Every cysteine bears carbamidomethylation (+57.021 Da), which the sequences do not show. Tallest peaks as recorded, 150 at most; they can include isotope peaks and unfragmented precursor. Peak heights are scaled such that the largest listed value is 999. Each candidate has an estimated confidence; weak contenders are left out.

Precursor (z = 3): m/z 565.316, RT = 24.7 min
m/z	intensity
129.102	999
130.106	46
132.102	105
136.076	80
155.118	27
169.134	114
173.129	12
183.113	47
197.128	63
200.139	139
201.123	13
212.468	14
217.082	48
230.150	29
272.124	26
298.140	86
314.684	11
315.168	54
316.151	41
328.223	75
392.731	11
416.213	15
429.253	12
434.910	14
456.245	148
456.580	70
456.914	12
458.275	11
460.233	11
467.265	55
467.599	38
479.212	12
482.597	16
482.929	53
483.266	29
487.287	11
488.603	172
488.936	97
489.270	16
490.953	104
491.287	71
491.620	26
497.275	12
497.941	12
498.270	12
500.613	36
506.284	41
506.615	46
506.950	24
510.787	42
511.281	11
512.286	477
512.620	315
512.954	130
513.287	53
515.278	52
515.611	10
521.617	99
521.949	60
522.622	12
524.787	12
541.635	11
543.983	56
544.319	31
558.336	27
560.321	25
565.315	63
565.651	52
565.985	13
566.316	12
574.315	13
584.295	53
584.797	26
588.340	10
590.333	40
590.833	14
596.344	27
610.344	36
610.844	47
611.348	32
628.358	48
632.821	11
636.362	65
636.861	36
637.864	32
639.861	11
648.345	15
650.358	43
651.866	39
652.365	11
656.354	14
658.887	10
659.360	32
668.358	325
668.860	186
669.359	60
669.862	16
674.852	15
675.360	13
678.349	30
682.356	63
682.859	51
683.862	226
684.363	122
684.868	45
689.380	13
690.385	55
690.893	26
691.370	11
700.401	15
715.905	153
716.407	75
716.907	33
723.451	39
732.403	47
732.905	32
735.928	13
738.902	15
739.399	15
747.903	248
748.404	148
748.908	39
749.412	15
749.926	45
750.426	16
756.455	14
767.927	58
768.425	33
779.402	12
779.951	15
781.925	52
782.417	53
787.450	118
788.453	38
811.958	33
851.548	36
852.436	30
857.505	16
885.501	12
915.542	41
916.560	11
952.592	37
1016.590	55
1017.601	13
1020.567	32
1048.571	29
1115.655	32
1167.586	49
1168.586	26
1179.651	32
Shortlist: {"AKDTVYTKGRVM(+15.99)PVL": "confident"}
Mods: oxidation on M12; Protein: Beta-casein (CSN2, P05814); Location: 104-118; Protein's organism: Homo sapiens
Annotated peaks: y1 (132.102) | imm(Y) (136.076) | b2-NH3 (183.113) | b2 (200.139) | b3-NH3 (298.140) | b3 (315.168) | internal DTV (316.151) | y3 (328.223) | b4 (416.213) | y8²⁺ (458.275) | internal GRVM(+15.99) (460.233) | internal DTVY (479.212) | a5 (487.287) | b5-H2O (497.275) | b5 (515.278) | y14³⁺ (541.635) | precursor-CH4SO³⁺ (543.983) | precursor-CH4SO³⁺ iso1 (544.319) | y10-CH4SO²⁺ (558.336) | precursor³⁺ (565.315) | precursor³⁺ iso1 (565.651) | precursor³⁺ iso2 (565.985) | precursor³⁺ iso3 (566.316) | y10²⁺ (590.333) | y10²⁺ iso1 (590.833) | b11²⁺ (610.344) | b11²⁺ iso1 (610.844) | b11²⁺ iso2 (611.348) | y11²⁺ (639.861) | b12-H2O²⁺ (674.852) | b12-H2O²⁺ iso1 (675.360) | b6 (678.349) | b12²⁺ (683.862) | b12²⁺ iso1 (684.363) | b12²⁺ iso2 (684.868) | y12²⁺ (690.385) | y12²⁺ iso1 (690.893) | y13-CH4SO²⁺ (715.905) | y13-CH4SO²⁺ iso1 (716.407) | y13-CH4SO²⁺ iso2 (716.907) | y7-CH4SO (723.451) | y13-H2O²⁺ (738.902) | y13-NH3²⁺ (739.399) | y13²⁺ (747.903) | y13²⁺ iso1 (748.404) | y13²⁺ iso2 (748.908) | y13²⁺ iso3 (749.412) | b7 (779.402) | y14-CH4SO²⁺ (779.951) | b14²⁺ (781.925) | y7 (787.450) | y7 iso1 (788.453) | y14²⁺ (811.958) | y8-CH4SO (851.548) | y8 (915.542) | y9-CH4SO (952.592) | y9 (1016.590) | y9 iso1 (1017.601) | y10-CH4SO (1115.655) | y10 (1179.651)

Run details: Biological source: Homo sapiens. The sample: material: breast milk. Fragment ions were generated by HCD.